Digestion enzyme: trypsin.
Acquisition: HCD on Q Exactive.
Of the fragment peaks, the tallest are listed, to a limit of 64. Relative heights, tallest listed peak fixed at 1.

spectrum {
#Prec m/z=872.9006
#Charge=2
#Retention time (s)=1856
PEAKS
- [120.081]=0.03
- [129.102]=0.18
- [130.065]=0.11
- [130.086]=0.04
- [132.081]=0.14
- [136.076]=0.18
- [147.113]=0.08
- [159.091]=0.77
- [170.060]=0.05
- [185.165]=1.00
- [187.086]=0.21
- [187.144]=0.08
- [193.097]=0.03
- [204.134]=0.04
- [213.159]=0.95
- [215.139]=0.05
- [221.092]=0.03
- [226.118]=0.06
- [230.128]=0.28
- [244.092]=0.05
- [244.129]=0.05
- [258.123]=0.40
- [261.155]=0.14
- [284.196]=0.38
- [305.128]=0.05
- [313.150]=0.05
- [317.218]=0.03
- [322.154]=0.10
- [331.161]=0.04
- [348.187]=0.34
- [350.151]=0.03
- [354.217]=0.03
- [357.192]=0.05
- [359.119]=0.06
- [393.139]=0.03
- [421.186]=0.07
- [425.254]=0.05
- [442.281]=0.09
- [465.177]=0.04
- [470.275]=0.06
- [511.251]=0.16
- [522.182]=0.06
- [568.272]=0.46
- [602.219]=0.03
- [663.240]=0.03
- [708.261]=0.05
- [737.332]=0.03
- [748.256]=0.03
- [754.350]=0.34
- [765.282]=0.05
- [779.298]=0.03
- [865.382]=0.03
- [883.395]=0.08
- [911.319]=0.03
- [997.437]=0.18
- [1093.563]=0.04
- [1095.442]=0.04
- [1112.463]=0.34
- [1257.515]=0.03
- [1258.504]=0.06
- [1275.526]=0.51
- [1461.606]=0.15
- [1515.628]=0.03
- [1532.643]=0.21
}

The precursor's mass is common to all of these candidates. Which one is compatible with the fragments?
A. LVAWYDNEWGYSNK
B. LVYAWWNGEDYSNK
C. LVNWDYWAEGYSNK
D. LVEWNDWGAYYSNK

The answer is LVAWYDNEWGYSNK, option A.

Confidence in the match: 99%
Fragment assignments: {"129.102": "y1-H2O", "130.086": "y1-NH3", "136.076": "immonium Y", "147.113": "y1", "159.091": "immonium W", "185.165": "a2", "193.097": "int. GY-CO", "213.159": "b2", "221.092": "int. GY", "230.128": "int. AW-CO", "244.092": "int. NE", "244.129": "y2-NH3", "258.123": "int. AW", "261.155": "y2", "284.196": "b3", "322.154": "int. WY-CO", "331.161": "y3-NH3", "348.187": "y3", "350.151": "int. WY", "357.192": "int. VAW", "359.119": "int. DNE", "393.139": "int. YDN", "421.186": "int. AWY", "442.281": "a4", "465.177": "int. WYD", "470.275": "b4", "511.251": "y4", "522.182": "int. YDNE", "568.272": "y5", "754.350": "y6", "865.382": "y7-H2O", "883.395": "y7", "997.437": "y8", "1095.442": "y9-NH3", "1112.463": "y9", "1257.515": "y10-H2O", "1258.504": "y10-NH3", "1275.526": "y10", "1461.606": "y11", "1515.628": "y12-NH3", "1532.643": "y12"}